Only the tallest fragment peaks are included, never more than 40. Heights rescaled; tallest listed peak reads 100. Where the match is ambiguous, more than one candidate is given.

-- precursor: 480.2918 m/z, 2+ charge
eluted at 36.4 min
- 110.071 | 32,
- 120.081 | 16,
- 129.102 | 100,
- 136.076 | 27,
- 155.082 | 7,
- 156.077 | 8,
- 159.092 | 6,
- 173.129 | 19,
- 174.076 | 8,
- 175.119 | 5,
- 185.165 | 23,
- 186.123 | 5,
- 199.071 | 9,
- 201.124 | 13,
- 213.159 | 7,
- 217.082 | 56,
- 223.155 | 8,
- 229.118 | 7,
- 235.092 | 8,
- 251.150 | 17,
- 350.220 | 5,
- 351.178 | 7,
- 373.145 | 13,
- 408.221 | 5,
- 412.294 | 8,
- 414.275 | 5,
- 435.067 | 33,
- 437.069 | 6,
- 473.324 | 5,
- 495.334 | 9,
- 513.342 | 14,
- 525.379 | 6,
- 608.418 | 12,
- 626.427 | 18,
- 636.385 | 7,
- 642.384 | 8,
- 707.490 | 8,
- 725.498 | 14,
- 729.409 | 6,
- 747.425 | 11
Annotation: 185.165 a2, 213.159 b2, 217.082 y2-H2O, 235.092 y2, 412.294 b4, 414.275 int KAIT, 525.379 b5, 608.418 b6-H2O, 626.427 b6, 707.490 b7-H2O, 725.498 b7, 729.409 y7-H2O, 747.425 y7
Candidate peptides:
1. LVKAITVES | confident
PTMs: none
Elemental formula: C43H78N10O14
Monoisotopic mass: 958.5699 Da
Precursor error: -0.9 ppm
Matched intensity: 31%
From protein: Proteasome inhibitor PI31 subunit (PSMF1, Q92530)
Protein positions: 79-87
Taxon: Homo sapiens
Residues the ladder does not order: L1-V2, K3-A4, E8-S9

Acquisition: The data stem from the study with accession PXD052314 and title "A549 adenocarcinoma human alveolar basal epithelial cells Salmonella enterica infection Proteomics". Organisms in this study: Escherichia coli and Homo sapiens. Experimental condition: strain: A549; material: cells. No protease step here; the peptides were measured undigested. Run on Orbitrap Exploris 480, fragmented with HCD.